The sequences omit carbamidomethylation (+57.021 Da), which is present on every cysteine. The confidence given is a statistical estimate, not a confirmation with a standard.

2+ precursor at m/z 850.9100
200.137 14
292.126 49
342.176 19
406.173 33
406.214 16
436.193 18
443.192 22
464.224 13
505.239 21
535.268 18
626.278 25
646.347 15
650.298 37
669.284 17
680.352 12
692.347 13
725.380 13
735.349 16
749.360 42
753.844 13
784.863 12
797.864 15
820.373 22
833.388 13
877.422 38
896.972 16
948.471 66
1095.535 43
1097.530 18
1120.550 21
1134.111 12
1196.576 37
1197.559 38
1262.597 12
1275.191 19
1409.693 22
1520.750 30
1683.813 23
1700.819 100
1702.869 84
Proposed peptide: YQNVTFAQVDVDSSK
Est. probability: 0.99
PTMs: none; Chemical formula: C74H113N19O27; Error: +0.1 ppm; Bond coverage: 9 of 14; Organism: Mus musculus; Neutral mass: 1699.805 Da; Residues the ladder does not order: Y1-Q2, V11-K15
Peaks accounted for: b(2) at 292.126; QNV internal at 342.176; b(3) at 406.173; b(4) at 505.239; y(5) at 535.268; y(6) at 650.298; b(6)-H2O at 735.349; y(7) at 749.360; y(8) at 877.422; y(9) at 948.471; y(10) at 1095.535; y(11) at 1196.576; y(13) at 1409.693; y(14)-NH3 at 1520.750; p at 1700.819

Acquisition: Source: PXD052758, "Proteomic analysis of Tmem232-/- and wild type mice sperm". This sample is of Mus musculus origin. Digestion was done with trypsin. For these measurements the instrument was timsTOF Pro. The peak lists were processed by MaxQuant, which moves fragments of known charge to their 1+ m/z.